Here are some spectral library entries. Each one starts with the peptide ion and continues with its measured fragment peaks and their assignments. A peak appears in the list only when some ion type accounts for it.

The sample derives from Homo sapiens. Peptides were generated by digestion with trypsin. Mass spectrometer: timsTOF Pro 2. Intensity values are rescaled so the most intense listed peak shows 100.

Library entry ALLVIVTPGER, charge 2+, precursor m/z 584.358
298.21: 21 "b3"
441.21: 9 "y4-NH3"
458.23: 7 "y4"
559.28: 17 "y5"
658.35: 52 "y6"
771.43: 100 "y7"
870.49: 34 "y8"
983.58: 17 "y9"
Assignment confidence: very strong